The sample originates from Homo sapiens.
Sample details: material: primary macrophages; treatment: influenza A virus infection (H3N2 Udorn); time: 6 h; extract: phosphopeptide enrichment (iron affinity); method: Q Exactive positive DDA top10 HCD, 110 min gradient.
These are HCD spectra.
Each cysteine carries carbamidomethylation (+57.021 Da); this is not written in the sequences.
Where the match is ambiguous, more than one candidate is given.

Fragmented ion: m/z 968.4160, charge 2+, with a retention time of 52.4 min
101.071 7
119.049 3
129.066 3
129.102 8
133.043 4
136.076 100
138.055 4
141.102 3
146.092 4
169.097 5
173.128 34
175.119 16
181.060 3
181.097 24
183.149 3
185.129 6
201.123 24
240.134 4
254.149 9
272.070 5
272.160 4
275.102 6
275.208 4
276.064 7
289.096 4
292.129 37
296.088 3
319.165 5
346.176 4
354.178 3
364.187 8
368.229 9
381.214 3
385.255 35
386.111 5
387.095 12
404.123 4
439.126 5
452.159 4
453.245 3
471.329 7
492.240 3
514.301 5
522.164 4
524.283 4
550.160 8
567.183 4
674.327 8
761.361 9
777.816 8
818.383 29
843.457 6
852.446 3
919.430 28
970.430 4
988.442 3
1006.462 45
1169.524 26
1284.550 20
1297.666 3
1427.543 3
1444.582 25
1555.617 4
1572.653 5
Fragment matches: y1 +R 175.119, y3 +PI 385.255, y4 +E 514.301, y5 +C 674.327, y6 +S 761.361, y7 +G 818.383, y8 +T 919.430, y9 +S 1006.462, y10 +Y 1169.524, y11 +D 1284.550, y12 +C 1444.582, y13 +Q 1572.653, b2 +SL 201.123, b3 +Y 364.187, b4 +Q 492.240, y3-NH3 368.229, y9-H2O 988.442, y12-NH3 1427.543, y13-NH3 1555.617, y13-H2O^2+ 777.816, b3-H2O 346.176, a2 173.128, CD internal 276.064, QC internal 289.096, YQ internal 292.129, QCD internal 404.123, CDY internal 439.126, YQC internal 452.159, YQCD internal 567.183, imm(Q) 101.071, imm(C(cam)) 133.043, imm(Y) 136.076
Proposed peptides:
#1 SLYQCDYSTGSCEPIR [99%]
PTMs: only the fixed ones; Formula: C80H122N22O30S2; Error: +1.9 ppm; Share of listed intensity explained: 76%; Measured neutral mass: 1934.817 Da; Order not fixed by the main ion series: S1-L2, P14-I15